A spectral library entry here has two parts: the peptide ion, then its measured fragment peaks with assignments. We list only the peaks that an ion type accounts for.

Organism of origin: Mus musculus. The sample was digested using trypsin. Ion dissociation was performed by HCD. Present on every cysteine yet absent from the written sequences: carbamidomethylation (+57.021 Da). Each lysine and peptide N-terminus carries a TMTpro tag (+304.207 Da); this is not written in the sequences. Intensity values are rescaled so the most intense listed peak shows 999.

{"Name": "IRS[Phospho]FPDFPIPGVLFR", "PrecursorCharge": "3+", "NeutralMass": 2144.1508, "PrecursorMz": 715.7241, "mz_array": [120.08,175.12,254.15,287.70,322.21,344.71,367.23,371.20,395.75,418.30,501.79,514.31,550.78,551.28,591.36,624.31,624.81,671.39,680.39,688.41,801.50,898.55,1002.57,1045.62,1046.62,1257.69], "intensity_array": [179,312,131,133,665,188,85,187,458,128,542,64,340,340,89,150,164,95,71,897,75,537,108,828,999,112], "annotation": ["imm. F","y1","int. PGV","b2^2+","b3-H3PO4^2+","y6^2+","int. IPGV","b3^2+","b4-H3PO4^2+","b1","b6-H3PO4^2+","int. PGVLF","b6^2+","b6^2+ iso1","y5","b7^2+","b7^2+ iso1","y6-NH3","b9-H3PO4^2+","y6","y7","y8","b6-H3PO4","y9","y9 iso1","y11"]}
Match confidence: very high, 99%

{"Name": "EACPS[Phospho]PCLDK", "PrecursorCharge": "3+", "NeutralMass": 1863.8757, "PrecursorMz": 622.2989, "mz_array": [230.10,258.09,265.06,305.21,406.26,434.26,451.32,468.76,477.30,505.29,551.80,566.35,589.64,637.33,661.42,665.32,679.43,822.44,831.40,839.46,936.51,1005.54], "intensity_array": [27,69,20,91,18,166,689,92,37,303,42,669,35,247,18,999,443,18,205,285,35,21], "annotation": ["int. CP-CO","int. CP","int. PS[Phospho]","tag ion","a1","b1","y1","y5^2+","a2","b2","y7-H3PO4^2+","y2","p-H3PO4^3+","a3","y3-H2O","b3","y3","y4-NH3","b5-H3PO4","y4","y5","y6-H3PO4"]}
Match confidence: very high, 99%